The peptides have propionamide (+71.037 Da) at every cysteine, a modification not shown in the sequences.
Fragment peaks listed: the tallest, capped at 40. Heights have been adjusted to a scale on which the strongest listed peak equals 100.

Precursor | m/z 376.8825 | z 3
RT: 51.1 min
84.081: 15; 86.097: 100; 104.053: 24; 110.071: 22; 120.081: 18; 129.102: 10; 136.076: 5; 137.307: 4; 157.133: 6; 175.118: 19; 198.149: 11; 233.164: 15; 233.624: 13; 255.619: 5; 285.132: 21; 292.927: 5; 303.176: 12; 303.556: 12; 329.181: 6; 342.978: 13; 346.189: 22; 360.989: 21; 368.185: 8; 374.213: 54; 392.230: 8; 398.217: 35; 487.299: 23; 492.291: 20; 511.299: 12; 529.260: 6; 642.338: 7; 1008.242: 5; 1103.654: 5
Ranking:
- FHILMLAQR (very high, 99%)
Molecular formula: C52H85N15O11S
Calculated monoisotopic mass: 1127.6274 Da
Error: -1.5 ppm
Backbone bonds with an ion: 7 of 8
Protein match: Acyl-coenzyme A oxidase (ACOX2, A0AAA9TCA5)
Organism: Bos taurus
Order not fixed by the main ion series: F1-H2
Fragment matches:
* 175.118 = y1
* 303.176 = y2
* 374.213 = y3
* 487.299 = y4
* 285.132 = b2
* 398.217 = b3
* 511.299 = b4
* 642.338 = b5
* 86.097 = imm. L/I
* 104.053 = imm. M
* 110.071 = imm. H
* 120.081 = imm. F

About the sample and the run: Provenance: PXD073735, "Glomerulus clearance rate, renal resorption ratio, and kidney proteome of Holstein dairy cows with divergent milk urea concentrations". Organism: Bos taurus. Sample details: strain: German Holstein; material: kidney cortex and medulla; medium: total mixed ration, 15% crude protein. Proteins were proteolysed with trypsin. The experiment used Q Exactive HF as its mass spectrometer.